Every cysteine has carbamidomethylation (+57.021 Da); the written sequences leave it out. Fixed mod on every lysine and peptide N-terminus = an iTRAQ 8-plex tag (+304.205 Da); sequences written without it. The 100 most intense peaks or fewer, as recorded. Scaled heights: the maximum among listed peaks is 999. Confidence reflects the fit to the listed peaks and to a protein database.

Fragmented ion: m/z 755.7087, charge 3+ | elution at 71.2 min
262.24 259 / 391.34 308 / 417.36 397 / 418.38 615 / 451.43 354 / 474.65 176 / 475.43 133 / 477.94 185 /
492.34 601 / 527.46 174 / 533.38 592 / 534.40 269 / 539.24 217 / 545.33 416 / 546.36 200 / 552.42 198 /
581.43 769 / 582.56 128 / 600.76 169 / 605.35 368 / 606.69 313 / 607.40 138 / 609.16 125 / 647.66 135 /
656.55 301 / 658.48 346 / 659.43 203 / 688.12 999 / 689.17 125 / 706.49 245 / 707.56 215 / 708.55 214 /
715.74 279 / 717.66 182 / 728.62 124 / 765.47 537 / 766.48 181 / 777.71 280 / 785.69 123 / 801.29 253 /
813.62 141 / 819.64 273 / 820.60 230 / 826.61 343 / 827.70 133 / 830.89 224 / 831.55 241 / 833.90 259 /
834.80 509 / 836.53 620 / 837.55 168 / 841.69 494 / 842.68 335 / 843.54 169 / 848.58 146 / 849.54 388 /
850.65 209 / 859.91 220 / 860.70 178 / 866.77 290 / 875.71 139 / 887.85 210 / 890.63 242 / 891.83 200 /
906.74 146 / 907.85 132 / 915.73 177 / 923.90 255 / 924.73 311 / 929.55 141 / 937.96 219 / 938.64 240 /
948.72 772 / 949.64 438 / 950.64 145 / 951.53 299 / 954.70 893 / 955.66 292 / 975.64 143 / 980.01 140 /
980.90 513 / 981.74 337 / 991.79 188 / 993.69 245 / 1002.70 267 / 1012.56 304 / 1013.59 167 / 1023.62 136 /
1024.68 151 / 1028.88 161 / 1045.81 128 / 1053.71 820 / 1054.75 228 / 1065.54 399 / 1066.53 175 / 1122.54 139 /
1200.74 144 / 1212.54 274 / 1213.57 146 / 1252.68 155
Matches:
1. IYPYLVM(+15.99)NDACLTESR (confident)
Elemental formula: C92[13C]7H157N24[15N]O31S2 | Calculated monoisotopic mass: 2264.1124 Da | Precursor mass error: -3.6 ppm | Intensity explained: 42% | Bonds covered: 13 of 15 | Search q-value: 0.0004 | Observed mass: 2264.104 Da | Residues whose order the peaks leave open: P3-Y4, S15-R16
Peaks accounted for: 262.24: y2 | 391.34: y3 | 492.34: y4 | 605.35: y5 | 765.47: y6 | 836.53: y7 | 951.53: y8 | 1065.54: y9 | 533.38: y9(2+) | 1212.54: y10 | 606.69: y10(2+) | 656.55: y11(2+) | 924.73: y15(2+) | 418.38: b1 | 581.43: b2 | 841.69: b4 | 954.70: b5 | 1053.71: b6 | 1200.74: b7 | 715.74: b9(2+) | 830.89: b11(2+) | 937.96: b13(2+) | 1002.70: b14(2+) | 993.69: b14-H2O(2+) | 582.56: b2 13C | 766.48: y6 13C | 837.55: y7 13C | 842.68: b4 13C | 955.66: b5 13C | 1054.75: b6 13C | 1066.53: y9 13C | 1213.57: y10 13C

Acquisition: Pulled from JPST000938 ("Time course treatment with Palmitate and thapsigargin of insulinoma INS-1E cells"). This sample is of Rattus rattus origin. Sample details: material: INS-1E insulinoma cells; strain: INS-1E. The enzyme used for digestion was trypsin. Recorded with CID fragmentation (instrument: LTQ Orbitrap Velos). Low-resolution MS/MS; allow 0.5 m/z on fragment masses.